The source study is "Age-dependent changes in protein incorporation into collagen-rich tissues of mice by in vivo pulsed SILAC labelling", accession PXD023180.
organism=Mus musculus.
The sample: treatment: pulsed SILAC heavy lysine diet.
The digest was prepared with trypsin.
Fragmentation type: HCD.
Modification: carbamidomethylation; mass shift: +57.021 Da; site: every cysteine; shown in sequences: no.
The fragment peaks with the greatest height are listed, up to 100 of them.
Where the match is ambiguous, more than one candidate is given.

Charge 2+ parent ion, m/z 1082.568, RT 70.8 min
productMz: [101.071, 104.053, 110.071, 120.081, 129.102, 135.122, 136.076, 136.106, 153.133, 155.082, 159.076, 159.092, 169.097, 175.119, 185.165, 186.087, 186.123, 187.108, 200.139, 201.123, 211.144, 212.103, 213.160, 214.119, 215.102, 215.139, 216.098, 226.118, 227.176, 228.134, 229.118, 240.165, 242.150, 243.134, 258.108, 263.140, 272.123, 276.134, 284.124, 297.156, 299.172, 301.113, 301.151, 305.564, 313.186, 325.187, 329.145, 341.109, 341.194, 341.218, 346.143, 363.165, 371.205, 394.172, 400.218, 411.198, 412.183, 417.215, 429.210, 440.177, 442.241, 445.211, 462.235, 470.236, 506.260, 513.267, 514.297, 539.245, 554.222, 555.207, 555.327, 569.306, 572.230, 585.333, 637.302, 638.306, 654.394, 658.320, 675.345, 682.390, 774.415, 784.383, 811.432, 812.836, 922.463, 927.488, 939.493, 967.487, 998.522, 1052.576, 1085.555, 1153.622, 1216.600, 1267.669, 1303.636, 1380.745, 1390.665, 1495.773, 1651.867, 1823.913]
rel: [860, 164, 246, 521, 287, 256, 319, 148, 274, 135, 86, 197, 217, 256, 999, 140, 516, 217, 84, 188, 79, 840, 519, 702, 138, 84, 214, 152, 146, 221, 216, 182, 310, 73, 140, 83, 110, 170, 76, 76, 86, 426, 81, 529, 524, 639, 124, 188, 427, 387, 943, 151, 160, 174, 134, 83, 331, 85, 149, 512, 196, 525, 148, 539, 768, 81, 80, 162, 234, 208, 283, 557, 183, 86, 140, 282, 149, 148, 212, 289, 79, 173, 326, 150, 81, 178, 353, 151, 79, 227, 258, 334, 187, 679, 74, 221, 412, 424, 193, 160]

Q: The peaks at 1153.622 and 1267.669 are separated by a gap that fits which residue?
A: The gap amounts to 114.047; the matching residue is asparagine (N) at residue mass 114.043.

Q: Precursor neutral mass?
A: In daltons, 2163.121, from (m/z − 1.00728) × 2.

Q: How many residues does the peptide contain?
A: 20 residues long.

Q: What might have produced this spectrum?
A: VIQGDGVDINTLQEIVEGMK[Label:13C(6)] (prob. 0.99)

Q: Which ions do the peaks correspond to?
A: 185.165 a2, 101.071 Imm-Q, 1267.669 y11, 569.306 y5, 470.236 y4, 213.160 b2, 341.194 y3, 301.113 int QGD, 1495.773 y13, 341.218 b3, 939.493 y8, 1153.622 y10, 811.432 y7, 682.390 y6, 153.133 y1, 135.122 y1-H2O, 1052.576 y9, 1380.745 y12, 1651.867 y15, 784.383 b8, 104.053 Imm-M, 967.487 y18-H2O 2+, 136.106 y1-NH3, 329.145 int GDGV, 272.123 int DGV, 299.172 int IQG, 922.463 y8-NH3, 513.267 b5

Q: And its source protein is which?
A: Nicotinamide phosphoribosyltransferase (Nampt, Q99KQ4), residues 350 to 369.

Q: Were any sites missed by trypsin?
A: No site was missed.

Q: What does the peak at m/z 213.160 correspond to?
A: The peak at m/z 213.160 is b2: the first 2 residues (VI), charge 1+.

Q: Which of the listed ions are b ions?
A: b2, b3, b5 and b8.